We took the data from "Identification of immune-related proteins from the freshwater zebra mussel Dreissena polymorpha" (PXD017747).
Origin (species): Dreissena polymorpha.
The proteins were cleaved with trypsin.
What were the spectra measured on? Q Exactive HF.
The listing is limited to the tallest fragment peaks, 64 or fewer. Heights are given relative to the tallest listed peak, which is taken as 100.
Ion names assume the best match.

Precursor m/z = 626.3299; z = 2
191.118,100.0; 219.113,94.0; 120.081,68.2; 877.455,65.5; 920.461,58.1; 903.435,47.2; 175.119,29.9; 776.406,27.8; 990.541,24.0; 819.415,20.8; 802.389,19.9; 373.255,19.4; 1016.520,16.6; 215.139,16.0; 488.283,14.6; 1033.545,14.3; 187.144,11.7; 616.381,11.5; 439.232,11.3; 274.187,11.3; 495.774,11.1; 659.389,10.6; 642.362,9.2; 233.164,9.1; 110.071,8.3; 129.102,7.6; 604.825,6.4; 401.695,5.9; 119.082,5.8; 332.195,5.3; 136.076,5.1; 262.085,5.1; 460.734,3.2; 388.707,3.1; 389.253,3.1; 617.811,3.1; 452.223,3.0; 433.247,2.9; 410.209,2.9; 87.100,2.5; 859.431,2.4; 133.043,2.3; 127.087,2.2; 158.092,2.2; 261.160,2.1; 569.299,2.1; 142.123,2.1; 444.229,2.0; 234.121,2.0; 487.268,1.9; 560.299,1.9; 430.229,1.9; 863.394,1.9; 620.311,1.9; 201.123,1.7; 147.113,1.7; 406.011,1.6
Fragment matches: {"175.119": "y1 +R", "274.187": "y2 +V", "373.255": "y3 +V", "488.283": "y4 +D", "659.389": "y5 +K[Carbamyl]", "819.415": "y6 +C[Carbamidomethyl]", "410.209": "y6++", "920.461": "y7 +T", "460.734": "y7++", "1033.545": "y8 +I", "219.113": "b2 +AF", "332.195": "b3 +I", "433.247": "b4 +T", "158.092": "y1-NH3", "642.362": "y5-NH3", "802.389": "y6-NH3", "401.695": "y6-NH3++", "903.435": "y7-NH3", "452.223": "y7-NH3++", "1016.520": "y8-NH3", "191.118": "a2", "617.811": "precursor-NH3++", "187.144": "internal-IT-CO", "215.139": "internal-IT", "233.164": "internal-FI-CO", "261.160": "internal-FI", "262.085": "internal-TC[Carbamidomethyl]", "120.081": "imm. F", "133.043": "imm. C(cam)"}
Candidate: AFITC[Carbamidomethyl]K[Carbamyl]DVVR (probable, 90%)
PTMs: carbamidomethylation on C5 and carbamylation on K6 | Precursor error: +0.9 ppm | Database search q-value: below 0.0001 | Protein: Uncharacterized protein (DPMN_006176, A0A9D4RXI0) | Protein positions: 12-21 | Observed mass: 1250.645 Da | Residues whose order the peaks leave open: A1-F2